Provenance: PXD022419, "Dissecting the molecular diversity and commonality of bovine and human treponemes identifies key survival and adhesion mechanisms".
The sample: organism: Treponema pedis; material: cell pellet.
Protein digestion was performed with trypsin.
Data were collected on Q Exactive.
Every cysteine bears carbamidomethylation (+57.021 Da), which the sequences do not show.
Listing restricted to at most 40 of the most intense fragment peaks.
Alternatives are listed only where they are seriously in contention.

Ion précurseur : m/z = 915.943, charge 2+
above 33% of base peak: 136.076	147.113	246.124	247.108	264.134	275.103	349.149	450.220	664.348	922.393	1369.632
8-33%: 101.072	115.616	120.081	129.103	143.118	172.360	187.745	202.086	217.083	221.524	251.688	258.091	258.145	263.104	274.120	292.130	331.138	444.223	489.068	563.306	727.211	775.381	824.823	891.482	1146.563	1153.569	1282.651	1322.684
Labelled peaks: 147.113 = y1+; 450.220 = y4+; 563.306 = y5+; 664.348 = y6+; 891.482 = y8+; 1153.569 = y10+; 1369.632 = y12+; 292.130 = b2+; 349.149 = b3+; 129.103 = y1-H2O+; 775.381 = y7-NH3+; 274.120 = b2-H2O+; 275.103 = b2-NH3+; 331.138 = b3-H2O+; 444.223 = b4-H2O+; 922.393 = b8-H2O+; 101.072 = a1+; 264.134 = a2+; 217.083 = internal SE; 258.145 = internal GLS; 263.104 = internal FD; 120.081 = Imm-F; 136.076 = Imm-Y
Best candidate: QYGLSEFDVQTLTSDK
Confidence: confident
Could also be: none
Modified residues: none
Chemical formula: C80H123N19O30
Calculated mass: 1829.8683 Da
Share of listed intensity explained: 71%
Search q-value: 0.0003
Stretches of unproven order: Q1-Y2, S5-E6, F7-D8, V9-Q10, T13-D15